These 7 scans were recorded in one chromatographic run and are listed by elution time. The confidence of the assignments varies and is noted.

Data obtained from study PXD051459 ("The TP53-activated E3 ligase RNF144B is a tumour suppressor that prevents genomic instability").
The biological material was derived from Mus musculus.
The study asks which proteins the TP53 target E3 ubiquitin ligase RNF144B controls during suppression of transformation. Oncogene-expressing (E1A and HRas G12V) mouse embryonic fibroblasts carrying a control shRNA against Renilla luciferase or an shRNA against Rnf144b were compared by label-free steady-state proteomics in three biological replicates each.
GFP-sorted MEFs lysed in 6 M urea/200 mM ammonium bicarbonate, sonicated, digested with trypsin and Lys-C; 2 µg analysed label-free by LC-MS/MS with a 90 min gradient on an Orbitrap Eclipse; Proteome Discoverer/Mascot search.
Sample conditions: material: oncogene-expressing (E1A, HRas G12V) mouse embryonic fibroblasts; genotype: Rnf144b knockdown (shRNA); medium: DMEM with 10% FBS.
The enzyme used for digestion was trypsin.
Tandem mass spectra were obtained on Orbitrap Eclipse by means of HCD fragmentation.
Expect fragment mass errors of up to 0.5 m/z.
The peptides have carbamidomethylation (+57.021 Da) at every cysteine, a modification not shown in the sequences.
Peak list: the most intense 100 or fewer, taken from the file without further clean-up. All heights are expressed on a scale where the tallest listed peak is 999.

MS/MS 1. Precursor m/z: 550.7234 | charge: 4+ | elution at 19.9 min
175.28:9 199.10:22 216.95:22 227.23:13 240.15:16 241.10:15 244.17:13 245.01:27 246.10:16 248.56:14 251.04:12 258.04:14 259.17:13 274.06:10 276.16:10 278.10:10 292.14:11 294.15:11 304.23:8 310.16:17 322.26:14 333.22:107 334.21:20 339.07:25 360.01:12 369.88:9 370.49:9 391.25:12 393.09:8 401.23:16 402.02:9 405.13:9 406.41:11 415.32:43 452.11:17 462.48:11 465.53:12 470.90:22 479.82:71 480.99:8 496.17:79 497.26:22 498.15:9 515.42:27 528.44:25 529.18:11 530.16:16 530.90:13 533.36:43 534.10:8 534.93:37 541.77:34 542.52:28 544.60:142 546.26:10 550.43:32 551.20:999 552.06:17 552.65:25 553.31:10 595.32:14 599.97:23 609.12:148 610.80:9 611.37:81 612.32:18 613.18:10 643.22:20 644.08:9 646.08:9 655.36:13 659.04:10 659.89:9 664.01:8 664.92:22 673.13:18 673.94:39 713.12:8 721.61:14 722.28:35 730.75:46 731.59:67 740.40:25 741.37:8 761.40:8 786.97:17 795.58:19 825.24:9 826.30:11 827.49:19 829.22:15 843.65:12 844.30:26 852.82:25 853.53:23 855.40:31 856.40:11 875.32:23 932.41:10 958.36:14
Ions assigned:
ion	m/z
b10++	609.12
b9++	544.60
y3	333.22
y5	611.37
y4	496.17
b8++	479.82
b12++	730.75
b7++	415.32
y7	855.40
y6	740.40
b14++	852.82
b10-H2O++	599.97
y4 M+1	497.26
b13++	795.58
y5 M+1	612.32
b8	958.36
b5++	322.26
b3	391.25
y7 M+1	856.40
y2	276.16
y1	175.28
b2	304.23
y6 M+1	741.37
Top candidate: RFSHDGEEEEEDEDYGTR (secure, 99%)
PTMs: none
Formula: C89H126N26O40
Theoretical neutral mass: 2198.8625 Da
Bond coverage: 14 of 17
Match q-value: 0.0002
Protein match: Zinc finger CCCH domain-containing protein 14 (Zc3h14, Q8BJ05)

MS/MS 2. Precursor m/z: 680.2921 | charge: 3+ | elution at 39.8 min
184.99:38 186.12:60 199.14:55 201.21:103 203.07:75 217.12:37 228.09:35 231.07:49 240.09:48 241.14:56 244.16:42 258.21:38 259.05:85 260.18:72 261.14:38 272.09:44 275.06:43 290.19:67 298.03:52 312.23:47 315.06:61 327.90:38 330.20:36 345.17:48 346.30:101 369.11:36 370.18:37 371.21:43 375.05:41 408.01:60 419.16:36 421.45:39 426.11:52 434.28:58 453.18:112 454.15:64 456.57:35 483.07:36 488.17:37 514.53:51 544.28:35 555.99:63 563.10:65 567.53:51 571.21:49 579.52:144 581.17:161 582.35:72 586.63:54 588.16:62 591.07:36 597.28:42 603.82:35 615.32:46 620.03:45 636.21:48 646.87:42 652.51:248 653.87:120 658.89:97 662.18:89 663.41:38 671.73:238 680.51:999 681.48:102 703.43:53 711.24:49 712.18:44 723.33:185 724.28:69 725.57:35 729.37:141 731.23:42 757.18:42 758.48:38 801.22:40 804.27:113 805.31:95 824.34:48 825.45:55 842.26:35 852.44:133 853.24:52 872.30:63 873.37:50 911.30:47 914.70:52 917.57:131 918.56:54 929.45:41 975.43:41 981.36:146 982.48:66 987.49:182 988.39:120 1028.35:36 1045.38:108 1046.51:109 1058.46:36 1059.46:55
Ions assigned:
ion	m/z
y5	652.51
y6	723.33
y4	581.17
y8	981.36
b10	729.37
y7	852.44
y3	453.18
b15++	658.89
b2	259.05
y4 M+1	582.35
y6 M+1	724.28
y2	290.19
y8 M+1	982.48
b5-H2O	426.11
y7 M+1	853.24
a2	231.07
b8	615.32
b12	929.45
b3	330.20
b4-H2O	369.11
b13	1058.46
b11	842.26
Top candidate: EEAGGGGGGGISEEEAAQYDR (secure, 99%)
PTMs: none
Formula: C81H123N25O37
Theoretical neutral mass: 2037.8512 Da
Bond coverage: 13 of 20
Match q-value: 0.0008
Protein match: SUMO-activating enzyme subunit 1 (Sae1, Q9R1T2)

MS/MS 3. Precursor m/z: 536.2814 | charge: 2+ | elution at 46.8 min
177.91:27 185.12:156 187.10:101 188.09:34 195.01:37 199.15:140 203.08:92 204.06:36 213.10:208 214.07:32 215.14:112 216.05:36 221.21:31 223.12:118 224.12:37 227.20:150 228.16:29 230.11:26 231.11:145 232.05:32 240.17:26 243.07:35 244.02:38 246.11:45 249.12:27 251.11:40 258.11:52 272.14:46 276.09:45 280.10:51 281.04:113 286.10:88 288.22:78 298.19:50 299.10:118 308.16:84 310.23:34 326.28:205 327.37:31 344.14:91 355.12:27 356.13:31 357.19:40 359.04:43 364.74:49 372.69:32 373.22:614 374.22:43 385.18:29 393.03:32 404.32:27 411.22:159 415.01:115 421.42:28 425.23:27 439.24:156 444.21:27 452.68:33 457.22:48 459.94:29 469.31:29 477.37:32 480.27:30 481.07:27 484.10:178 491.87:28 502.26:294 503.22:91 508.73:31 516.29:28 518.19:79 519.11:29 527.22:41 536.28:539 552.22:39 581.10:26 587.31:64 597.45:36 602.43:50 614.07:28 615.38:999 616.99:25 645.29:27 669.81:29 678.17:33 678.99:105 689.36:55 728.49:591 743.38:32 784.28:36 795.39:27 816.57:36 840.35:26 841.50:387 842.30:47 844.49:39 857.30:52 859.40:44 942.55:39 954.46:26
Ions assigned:
ion	m/z
y6	615.38
b7	728.49
b8	841.50
y2-H2O	213.10
y3-H2O	326.28
b4-H2O	439.24
y2	231.11
b2	199.15
y3	344.14
b4	457.22
b8 M+1	842.30
y6-H2O	597.45
b3-H2O	310.23
Top candidate: TPEEEAALVL (uncertain, 55%)

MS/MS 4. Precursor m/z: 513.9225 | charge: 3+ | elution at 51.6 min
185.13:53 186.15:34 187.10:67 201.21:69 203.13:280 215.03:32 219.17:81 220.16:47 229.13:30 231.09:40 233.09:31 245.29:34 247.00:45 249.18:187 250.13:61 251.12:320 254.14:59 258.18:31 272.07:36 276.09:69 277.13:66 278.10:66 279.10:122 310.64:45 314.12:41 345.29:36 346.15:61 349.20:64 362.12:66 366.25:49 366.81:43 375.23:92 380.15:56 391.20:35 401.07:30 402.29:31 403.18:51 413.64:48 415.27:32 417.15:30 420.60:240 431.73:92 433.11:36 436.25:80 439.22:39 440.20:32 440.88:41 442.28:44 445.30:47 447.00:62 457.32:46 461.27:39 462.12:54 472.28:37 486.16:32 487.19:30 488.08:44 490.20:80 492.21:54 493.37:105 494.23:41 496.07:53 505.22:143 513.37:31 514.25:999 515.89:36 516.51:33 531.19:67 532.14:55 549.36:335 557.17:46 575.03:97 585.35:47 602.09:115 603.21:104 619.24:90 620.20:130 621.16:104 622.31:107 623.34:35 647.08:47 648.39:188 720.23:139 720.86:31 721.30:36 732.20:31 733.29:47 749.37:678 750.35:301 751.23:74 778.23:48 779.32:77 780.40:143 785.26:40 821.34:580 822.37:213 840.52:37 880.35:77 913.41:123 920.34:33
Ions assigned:
ion	m/z
y7	821.34
b5	549.36
y7 M+1	822.37
y6	720.23
b6	620.20
y3	375.23
y5	619.24
y4	490.20
y2	276.09
b5-H2O	531.19
b3-H2O	254.14
b3	272.07
y8	920.34
Top candidate: ASLYNAVTTEDVEK (secure, 99%)
PTMs: none
Formula: C66H106N16O26
Theoretical neutral mass: 1538.7464 Da
Bond coverage: 9 of 13
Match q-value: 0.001
Protein match: Phosphoserine aminotransferase (Psat1, Q99K85)

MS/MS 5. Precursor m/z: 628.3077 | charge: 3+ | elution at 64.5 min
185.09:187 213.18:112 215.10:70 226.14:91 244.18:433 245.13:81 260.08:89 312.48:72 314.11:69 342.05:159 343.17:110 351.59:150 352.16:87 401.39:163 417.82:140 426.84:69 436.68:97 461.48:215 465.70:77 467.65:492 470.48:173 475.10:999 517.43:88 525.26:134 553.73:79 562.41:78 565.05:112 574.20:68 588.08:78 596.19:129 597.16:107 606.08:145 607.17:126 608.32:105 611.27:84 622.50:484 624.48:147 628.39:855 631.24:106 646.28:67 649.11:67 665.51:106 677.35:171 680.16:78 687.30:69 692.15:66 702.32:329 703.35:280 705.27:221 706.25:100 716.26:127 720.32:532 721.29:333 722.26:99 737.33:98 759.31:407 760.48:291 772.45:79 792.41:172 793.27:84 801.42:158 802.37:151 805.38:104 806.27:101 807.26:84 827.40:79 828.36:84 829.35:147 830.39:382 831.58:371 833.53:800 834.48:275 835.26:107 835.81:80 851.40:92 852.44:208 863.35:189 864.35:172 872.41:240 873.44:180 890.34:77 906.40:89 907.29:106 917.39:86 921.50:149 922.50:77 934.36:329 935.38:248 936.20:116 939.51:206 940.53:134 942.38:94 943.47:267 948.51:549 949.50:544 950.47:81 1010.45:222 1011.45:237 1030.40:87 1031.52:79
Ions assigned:
ion	m/z
y4 or y8++	475.10
y8	948.51
y14++	792.41
b8++	417.82
y9++ or b10++	525.26
y16++	906.40
y2-NH3	215.10
Top candidate: ADLAAQYTTIGRM[Oxidation]DQGR (secure, 99%)
PTMs: oxidation on M13
Formula: C77H127N25O28S
Theoretical neutral mass: 1881.9003 Da
Bond coverage: 4 of 16
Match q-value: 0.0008
Protein match: cDNA fis, clone TRACH3001759, highly similar to Mus musculus N-sulfoglucosamine sulfohydrolase (sulfamidase) (Sgsh, Q6ZQM7)

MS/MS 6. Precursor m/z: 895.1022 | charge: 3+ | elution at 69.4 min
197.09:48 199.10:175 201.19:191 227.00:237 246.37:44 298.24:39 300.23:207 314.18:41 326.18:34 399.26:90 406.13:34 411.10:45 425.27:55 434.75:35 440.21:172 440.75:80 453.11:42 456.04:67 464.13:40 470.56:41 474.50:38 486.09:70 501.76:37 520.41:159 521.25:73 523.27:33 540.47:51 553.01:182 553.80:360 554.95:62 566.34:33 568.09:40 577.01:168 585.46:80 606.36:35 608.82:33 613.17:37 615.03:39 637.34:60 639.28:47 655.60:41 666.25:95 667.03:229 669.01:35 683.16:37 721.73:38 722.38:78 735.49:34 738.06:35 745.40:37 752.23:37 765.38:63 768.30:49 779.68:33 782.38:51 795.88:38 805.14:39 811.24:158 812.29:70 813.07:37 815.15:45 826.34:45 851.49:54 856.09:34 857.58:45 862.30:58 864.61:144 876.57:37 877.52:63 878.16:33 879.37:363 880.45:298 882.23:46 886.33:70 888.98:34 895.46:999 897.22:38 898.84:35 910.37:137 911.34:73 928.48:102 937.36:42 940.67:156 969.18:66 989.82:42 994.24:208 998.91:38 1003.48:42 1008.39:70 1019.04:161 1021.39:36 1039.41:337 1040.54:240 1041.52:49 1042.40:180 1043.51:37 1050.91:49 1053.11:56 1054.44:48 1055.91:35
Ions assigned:
ion	m/z
y7	879.37
b9	1039.41
b9 M+1	1040.54
y7++	440.21
b7	811.24
b8	910.37
y11++	666.25
b8 M+1	911.34
y8	1008.39
b7 M+1	812.29
b4	456.04
y6	782.38
b2	197.09
y3	411.10
b9-H2O	1021.39
Top candidate: VPVCEPEVELAEPEPEPELEHVR (secure, 99%)
PTMs: only the fixed ones
Formula: C117H183N29O41S
Theoretical neutral mass: 2682.2847 Da
Bond coverage: 10 of 22
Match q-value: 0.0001
Protein match: G2/mitotic-specific cyclin-B1 (Ccnb1, P24860)

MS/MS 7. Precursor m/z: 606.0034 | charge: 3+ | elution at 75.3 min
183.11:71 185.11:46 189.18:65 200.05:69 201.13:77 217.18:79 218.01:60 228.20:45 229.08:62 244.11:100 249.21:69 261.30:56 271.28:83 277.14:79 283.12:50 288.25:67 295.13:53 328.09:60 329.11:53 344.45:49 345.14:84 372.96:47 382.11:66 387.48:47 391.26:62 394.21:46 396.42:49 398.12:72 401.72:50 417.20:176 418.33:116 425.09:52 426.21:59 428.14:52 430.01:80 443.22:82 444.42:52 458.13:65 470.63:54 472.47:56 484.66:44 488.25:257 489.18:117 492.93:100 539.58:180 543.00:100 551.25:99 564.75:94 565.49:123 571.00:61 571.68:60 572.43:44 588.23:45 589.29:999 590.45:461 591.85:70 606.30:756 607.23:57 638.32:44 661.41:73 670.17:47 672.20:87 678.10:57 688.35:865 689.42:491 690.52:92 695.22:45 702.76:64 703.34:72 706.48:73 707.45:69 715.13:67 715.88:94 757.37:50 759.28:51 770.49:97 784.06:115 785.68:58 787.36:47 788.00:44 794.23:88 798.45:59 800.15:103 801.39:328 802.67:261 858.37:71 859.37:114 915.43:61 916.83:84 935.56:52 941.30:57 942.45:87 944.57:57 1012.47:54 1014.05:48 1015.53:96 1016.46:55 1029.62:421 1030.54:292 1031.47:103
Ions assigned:
ion	m/z
y6 or b5	589.29
y7 or b6	688.35
b10	1029.62
b7	801.39
b10 M+1	1030.54
y5	488.25
y4	417.20
b16++	800.15
y11	1015.53
y12++ or b11++	564.75
b4-H2O	443.22
y2-NH3	201.13
b8	858.37
b9	915.43
y11 M+1	1016.46
y8	787.36
Top candidate: YPSLQVIGGNVVTAAQAK (secure, 99%)
PTMs: none
Formula: C81H134N22O25
Theoretical neutral mass: 1814.9890 Da
Bond coverage: 7 of 17
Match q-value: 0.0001
Protein match: Inosine-5'-monophosphate dehydrogenase 2 (Impdh2, P24547)